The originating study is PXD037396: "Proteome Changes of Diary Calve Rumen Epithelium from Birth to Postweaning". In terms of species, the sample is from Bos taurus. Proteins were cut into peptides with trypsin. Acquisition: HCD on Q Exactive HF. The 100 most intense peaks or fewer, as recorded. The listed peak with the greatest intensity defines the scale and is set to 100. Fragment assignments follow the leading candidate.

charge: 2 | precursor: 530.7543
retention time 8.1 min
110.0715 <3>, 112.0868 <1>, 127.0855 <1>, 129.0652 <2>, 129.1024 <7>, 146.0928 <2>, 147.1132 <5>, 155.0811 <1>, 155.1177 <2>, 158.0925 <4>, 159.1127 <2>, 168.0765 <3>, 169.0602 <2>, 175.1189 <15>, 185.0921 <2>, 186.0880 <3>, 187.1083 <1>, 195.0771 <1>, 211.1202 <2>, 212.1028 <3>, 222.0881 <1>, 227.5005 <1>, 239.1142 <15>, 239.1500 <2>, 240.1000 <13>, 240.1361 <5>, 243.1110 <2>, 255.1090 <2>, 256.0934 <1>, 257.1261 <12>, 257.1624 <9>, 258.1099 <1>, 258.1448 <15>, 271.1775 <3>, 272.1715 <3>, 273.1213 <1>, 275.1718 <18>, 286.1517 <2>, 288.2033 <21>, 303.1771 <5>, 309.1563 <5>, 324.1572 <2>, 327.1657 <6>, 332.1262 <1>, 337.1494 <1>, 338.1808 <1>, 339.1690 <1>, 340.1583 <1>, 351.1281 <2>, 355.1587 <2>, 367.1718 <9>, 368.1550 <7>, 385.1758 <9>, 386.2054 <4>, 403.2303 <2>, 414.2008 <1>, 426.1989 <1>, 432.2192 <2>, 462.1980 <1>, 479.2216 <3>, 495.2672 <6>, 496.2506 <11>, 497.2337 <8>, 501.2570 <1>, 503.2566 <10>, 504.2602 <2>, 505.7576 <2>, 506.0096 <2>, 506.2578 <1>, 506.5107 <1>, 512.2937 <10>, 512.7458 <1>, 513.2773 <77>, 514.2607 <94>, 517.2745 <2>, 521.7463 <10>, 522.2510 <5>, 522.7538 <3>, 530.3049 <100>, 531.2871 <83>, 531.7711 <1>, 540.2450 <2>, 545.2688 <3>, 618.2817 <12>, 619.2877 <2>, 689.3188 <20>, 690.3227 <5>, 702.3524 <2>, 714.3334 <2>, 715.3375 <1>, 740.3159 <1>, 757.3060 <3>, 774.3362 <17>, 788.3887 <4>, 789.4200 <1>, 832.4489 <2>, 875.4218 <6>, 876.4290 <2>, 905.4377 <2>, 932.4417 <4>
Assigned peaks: 112.0868: imm. R-NH3; 158.0925: a2; 168.0765: b2-H2O; 169.0602: b2-NH3; 175.1189: y1; 186.0880: b2; 255.1090: b3-H2O; 256.0934: b3-NH3; 273.1213: b3; 286.1517: y2-NH3; 303.1771: y2; 355.1587: b4-NH3; 426.1989: b5-NH3; 432.2192: y3; 503.2566: y4; 504.2602: y4 isotope; 521.7463: precursor-H2O++; 522.2510: precursor-H2O++ isotope; 522.7538: precursor-H2O++ 2nd isotope; 540.2450: b6-H2O; 618.2817: y5; 619.2877: y5 isotope; 689.3188: y6; 690.3227: y6 isotope; 740.3159: b8-H2O; 788.3887: y7; 875.4218: y8; 876.4290: y8 isotope; 932.4417: y9
Sequence: QGSVADAEQR (99%)
Mods: none; Molecular formula: C41H69N15O18; Precursor mass error: -0.4 ppm; Matched intensity: 17%; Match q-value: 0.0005; Protein: KRT4 protein (KRT4, A4IFP2); Protein's organism: Bos taurus; Measured neutral mass: 1059.494 Da